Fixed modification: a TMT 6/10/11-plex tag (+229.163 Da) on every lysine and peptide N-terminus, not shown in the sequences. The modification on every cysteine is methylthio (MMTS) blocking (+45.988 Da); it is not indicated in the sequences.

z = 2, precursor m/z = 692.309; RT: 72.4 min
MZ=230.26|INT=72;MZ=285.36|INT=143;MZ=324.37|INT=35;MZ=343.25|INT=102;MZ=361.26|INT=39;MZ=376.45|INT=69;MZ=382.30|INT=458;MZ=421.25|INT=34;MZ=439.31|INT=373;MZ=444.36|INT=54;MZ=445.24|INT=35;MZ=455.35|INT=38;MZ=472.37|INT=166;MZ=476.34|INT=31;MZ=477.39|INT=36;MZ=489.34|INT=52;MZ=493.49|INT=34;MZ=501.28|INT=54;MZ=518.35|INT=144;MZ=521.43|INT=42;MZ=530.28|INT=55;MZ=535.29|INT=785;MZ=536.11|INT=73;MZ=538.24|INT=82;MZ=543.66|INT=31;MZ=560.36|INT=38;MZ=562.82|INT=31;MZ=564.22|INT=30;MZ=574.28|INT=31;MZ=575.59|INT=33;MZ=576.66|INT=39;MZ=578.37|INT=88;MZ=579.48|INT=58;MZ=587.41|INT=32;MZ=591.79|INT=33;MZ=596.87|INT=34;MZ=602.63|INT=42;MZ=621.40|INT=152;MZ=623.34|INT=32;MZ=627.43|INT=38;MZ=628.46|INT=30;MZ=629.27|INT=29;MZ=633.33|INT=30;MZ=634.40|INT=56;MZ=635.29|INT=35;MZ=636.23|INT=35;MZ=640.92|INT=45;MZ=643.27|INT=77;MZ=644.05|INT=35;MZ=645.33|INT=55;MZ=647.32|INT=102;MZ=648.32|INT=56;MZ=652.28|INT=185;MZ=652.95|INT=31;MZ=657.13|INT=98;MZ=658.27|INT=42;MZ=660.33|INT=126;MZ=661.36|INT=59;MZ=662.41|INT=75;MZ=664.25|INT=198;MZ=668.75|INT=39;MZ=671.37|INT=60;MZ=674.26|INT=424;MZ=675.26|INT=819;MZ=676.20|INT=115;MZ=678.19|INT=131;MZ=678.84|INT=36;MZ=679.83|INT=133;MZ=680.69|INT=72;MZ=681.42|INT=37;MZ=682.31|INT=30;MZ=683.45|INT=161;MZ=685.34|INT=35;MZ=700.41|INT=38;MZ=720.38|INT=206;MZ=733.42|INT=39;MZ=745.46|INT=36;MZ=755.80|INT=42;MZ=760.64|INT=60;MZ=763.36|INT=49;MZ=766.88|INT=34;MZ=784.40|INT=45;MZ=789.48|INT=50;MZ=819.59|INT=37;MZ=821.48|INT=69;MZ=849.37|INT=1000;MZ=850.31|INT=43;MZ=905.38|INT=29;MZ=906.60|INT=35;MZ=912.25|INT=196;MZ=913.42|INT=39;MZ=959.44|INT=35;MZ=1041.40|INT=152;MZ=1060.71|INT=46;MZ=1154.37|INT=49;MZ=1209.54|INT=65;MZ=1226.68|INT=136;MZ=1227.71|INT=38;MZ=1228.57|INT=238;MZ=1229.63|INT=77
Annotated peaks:
535.29,y4
664.25,y5
763.36,y6
382.30,y6++
912.25,y7
1041.40,y8
343.25,b1
472.37,b2
621.40,b3
720.38,b4
849.37,b5
1209.54,b8
518.35,y4-NH3
647.32,y5-NH3
444.36,a2
683.45,precursor-H2O++
536.11,y4 13C
648.32,y5-NH3 13C
850.31,b5 13C
913.42,y7 13C
Candidate: LECVEPNCR
Probability correct: 0.99
Calculated mass: 1382.6018 Da; Intensity explained: 42%; Backbone bonds with an ion: 6 of 8; Neutral mass: 1382.603 Da; Residues whose order the peaks leave open: P6-C8

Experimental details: Taxonomy: Homo sapiens. enzyme=trypsin. Spectra were acquired by CID fragmentation; the instrument was Orbitrap Fusion Lumos. Fragment m/z values are accurate only to about 0.5.